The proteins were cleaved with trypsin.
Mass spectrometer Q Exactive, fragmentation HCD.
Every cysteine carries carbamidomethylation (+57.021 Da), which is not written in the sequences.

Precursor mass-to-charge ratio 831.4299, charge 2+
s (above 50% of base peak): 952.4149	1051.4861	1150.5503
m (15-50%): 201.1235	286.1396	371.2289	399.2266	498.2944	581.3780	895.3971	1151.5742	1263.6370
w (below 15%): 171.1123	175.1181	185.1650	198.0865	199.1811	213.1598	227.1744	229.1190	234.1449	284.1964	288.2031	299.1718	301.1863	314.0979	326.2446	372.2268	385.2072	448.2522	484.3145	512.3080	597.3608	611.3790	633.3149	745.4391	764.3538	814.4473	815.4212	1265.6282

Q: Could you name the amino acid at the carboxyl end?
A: Arginine, symbol R.

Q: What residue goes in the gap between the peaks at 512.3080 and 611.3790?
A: The residue mass of valine (V) is 99.0684, which matches the gap of 99.0710.

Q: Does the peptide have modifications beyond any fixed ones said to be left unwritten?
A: None.

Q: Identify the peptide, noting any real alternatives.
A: LGDILVVGMNSDSSVR
Reliability: 99%

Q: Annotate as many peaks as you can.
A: [(1051.49, "y10"), (952.41, "y9"), (1150.55, "y11"), (286.14, "b3"), (399.23, "b4"), (1263.64, "y12"), (371.23, "a4"), (895.40, "y8"), (201.12, "DI-CO internal"), (512.31, "b5"), (611.38, "b6"), (213.16, "LV internal"), (227.17, "IL internal"), (448.25, "y4"), (764.35, "y7"), (484.31, "a5"), (175.12, "y1"), (171.11, "b2"), (185.17, "LV-CO internal"), (199.18, "IL-CO internal"), (229.12, "DI internal"), (326.24, "ILV internal")]

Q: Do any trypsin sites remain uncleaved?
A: No.

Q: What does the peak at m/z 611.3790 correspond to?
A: mz=611.3790; ion=b6; description=the first 6 residues (LGDILV), charge 1+

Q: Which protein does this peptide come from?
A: D-glycero-beta-D-manno-heptose 1-phosphate adenylyltransferase (tagD1, O66572), residues 45 to 60.

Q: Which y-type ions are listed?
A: y1, y4, y7, y8, y9, y10, y11 and y12.